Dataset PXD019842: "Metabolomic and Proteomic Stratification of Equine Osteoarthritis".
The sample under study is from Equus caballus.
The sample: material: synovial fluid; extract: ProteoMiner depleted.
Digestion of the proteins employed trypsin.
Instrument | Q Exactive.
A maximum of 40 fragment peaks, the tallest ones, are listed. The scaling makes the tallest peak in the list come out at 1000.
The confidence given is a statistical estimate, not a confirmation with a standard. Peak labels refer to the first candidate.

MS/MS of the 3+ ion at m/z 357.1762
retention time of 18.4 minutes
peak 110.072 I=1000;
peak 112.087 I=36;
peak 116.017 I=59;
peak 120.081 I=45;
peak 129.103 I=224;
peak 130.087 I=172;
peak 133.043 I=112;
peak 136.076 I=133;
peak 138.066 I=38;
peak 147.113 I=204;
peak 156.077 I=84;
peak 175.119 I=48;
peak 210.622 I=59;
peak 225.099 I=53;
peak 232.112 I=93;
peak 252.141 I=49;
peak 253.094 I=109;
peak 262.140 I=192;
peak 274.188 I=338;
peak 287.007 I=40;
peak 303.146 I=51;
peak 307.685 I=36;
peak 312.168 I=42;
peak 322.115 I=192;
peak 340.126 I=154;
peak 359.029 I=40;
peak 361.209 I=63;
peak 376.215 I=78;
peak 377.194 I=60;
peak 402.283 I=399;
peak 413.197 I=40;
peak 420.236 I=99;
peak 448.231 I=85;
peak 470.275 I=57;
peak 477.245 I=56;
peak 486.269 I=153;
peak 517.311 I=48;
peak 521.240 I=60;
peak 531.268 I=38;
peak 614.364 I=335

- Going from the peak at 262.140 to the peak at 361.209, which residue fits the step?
  It works out to 99.069, which fits valine (V) (residue mass 99.068).

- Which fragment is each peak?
  y1 147.113; y2 262.140; y3 361.209; y4 521.240; b3 377.194; b4 448.231; y1-H2O 129.103; y1-NH3 130.087; b2-NH3 303.146; b5-H2O 531.268; a4 420.236; imm(R-NH3) 112.087; imm(C(cam)) 133.043; imm(Y) 136.076

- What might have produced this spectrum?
  YRGATC(cam)VDK
Reliability: 99%